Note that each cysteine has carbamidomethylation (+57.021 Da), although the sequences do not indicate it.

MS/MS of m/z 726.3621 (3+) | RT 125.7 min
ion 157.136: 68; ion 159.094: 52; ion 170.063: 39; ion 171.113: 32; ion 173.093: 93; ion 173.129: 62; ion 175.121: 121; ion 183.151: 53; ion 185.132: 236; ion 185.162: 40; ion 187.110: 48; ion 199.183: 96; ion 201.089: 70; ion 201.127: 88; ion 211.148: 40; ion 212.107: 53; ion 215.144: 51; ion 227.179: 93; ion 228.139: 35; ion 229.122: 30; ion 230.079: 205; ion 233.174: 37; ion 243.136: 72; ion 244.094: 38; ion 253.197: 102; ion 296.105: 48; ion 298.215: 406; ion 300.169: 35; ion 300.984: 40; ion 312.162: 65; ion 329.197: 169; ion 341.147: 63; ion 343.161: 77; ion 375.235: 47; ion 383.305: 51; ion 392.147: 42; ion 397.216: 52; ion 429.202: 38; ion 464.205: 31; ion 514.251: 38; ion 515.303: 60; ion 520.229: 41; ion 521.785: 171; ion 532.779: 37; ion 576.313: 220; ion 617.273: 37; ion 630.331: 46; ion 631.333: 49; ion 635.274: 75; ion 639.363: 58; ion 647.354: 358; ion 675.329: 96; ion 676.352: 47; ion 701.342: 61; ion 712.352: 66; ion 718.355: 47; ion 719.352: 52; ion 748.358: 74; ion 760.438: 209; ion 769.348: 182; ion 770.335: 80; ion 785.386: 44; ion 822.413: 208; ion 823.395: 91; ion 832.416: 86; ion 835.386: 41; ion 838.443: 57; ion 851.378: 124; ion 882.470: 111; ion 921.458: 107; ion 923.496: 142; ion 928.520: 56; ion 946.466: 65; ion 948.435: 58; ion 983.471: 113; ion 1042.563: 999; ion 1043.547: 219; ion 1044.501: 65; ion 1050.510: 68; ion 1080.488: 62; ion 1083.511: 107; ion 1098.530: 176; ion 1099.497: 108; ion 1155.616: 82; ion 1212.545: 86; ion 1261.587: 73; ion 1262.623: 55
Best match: DNLFGGVVNPNEVFCSVPGR
Conf.: 0.90
Monoisotopic mass: 2176.0371 Da
Cleavages seen: 10 of 19
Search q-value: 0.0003
Protein match: Transcription factor AP-2-alpha (TFAP2A, P05549)
Protein positions: 198-217
Species: Homo sapiens
Observed mass: 2176.064 Da
Order not fixed by the main ion series: D1-N2, F4-N9, P10-N11, S16-V17, P18-G19
Peak annotations: {"822.413": "y7", "230.079": "b2", "329.197": "y3", "175.121": "y1", "921.458": "y8", "675.329": "y6", "343.161": "b3", "1261.587": "y11", "1050.510": "y9", "312.162": "y3-NH3", "515.303": "y5", "785.386": "b8-NH3"}

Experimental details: Organism: Homo sapiens. Sample conditions: strain: HK-2; material: cells. Proteins were digested with trypsin. These are HCD spectra acquired on Q Exactive.